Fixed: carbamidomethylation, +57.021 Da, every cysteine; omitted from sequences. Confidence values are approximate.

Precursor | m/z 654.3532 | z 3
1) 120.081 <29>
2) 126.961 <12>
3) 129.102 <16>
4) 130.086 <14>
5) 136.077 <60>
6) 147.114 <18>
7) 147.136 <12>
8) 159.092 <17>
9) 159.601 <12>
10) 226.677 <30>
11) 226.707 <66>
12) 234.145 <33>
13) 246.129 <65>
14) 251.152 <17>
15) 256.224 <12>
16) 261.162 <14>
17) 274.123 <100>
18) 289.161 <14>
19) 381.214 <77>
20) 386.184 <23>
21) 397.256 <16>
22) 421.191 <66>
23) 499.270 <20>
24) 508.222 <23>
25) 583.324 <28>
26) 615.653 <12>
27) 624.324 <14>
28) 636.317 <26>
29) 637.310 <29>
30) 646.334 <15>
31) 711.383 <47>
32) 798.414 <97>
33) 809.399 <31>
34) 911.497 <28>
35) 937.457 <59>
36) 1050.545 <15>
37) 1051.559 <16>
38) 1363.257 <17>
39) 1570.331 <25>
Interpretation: TFHIFYQLLSGAGEHLK
Probability: 0.90
Close rivals: none found
Theoretical neutral mass: 1960.0207 Da; Error: +8.7 ppm; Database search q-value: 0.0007; Protein's organism: Homo sapiens; Neutral mass: 1960.038 Da; Order not shown by the fragments: T1-H3, G11-A12, G13-E14, H15-L16
Marked peaks: 120.081 -> imm. F, 129.102 -> y1-H2O, 130.086 -> y1-NH3, 136.077 -> imm. Y, 147.114 -> y1, 251.152 -> internal-HI, 261.162 -> internal-IF, 386.184 -> b3, 397.256 -> y3, 499.270 -> b4, 583.324 -> y5, 646.334 -> b5, 711.383 -> y7, 798.414 -> y8, 809.399 -> b6, 911.497 -> y9, 937.457 -> b7, 1050.545 -> b8

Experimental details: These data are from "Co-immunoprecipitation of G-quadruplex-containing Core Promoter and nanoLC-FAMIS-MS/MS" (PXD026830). Taxon: Homo sapiens. Experimental condition: strain: HEK293T; material: nuclear extract; extract: pull-down with biotinylated G4-containing core promoter DNA; treatment: vehicle (DMSO). Protease: trypsin. Instrument = Orbitrap Exploris 480; fragmentation = HCD.